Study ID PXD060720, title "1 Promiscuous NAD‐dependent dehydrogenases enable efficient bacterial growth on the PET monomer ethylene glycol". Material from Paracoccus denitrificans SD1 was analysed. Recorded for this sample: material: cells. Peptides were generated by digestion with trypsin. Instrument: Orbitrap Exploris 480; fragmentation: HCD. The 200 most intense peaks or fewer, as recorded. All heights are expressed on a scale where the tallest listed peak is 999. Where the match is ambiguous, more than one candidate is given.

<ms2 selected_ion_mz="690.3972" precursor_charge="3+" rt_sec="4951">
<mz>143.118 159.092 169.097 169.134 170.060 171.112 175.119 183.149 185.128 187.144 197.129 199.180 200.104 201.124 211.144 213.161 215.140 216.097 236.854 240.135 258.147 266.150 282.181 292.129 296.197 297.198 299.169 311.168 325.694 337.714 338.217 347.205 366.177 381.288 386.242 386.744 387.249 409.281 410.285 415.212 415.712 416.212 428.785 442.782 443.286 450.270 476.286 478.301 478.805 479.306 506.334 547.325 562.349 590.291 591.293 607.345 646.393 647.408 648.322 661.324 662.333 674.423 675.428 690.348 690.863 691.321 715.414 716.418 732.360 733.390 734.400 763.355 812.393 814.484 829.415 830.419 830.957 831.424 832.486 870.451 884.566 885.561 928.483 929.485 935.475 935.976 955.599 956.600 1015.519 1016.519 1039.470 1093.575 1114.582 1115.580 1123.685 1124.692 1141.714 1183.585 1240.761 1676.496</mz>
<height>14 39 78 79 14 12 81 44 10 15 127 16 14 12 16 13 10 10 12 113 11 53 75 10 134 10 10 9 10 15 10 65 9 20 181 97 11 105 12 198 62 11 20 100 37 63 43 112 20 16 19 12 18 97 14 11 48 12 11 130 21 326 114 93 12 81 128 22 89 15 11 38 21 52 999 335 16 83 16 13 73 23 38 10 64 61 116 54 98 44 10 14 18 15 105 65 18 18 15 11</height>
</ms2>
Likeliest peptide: PVVLPPAPIAVSVPAAGADTAR [confident]
Calculated mass: 2068.1681 Da | Mass error: +0.8 ppm | Matched intensity: 74% | Bond coverage: 15 of 21 | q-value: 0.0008 | Protein: GfdT (Pden_2353, A1B4J9)
Peak annotations:
143.118  AV-CO internal
169.097  PA internal
169.134  a2
171.112  AV internal
175.119  y1
183.149  LP-CO internal
185.128  IA internal
197.129  b2
200.104  AAG internal
211.144  LP internal
213.161  VL internal
240.135  PAA internal
258.147  AVS internal
266.150  PPA internal
282.181  API internal
296.197  b3
297.198  b3 iso1
347.205  y3
381.288  a4
409.281  b4
410.285  b4 iso1
415.212  y9++
415.712  y9++ iso1
416.212  y9++ iso2
450.270  PAPIA internal
476.286  PPAPI internal
506.334  b5
547.325  PPAPIA internal
590.291  y6
591.293  y6 iso1
661.324  y7
662.333  y7 iso1
674.423  b7
675.428  b7 iso1
732.360  y8
812.393  y9-NH3
829.415  y9
830.419  y9 iso1
830.957  y18++
831.424  y9 iso2
884.566  b9
928.483  y10
929.485  y10 iso1
955.599  b10
956.600  b10 iso1
1015.519  y11
1016.519  y11 iso1
1114.582  y12
1115.580  y12 iso1
1123.685  b12-H2O
1124.692  b12-H2O iso1
1141.714  b12
1240.761  b13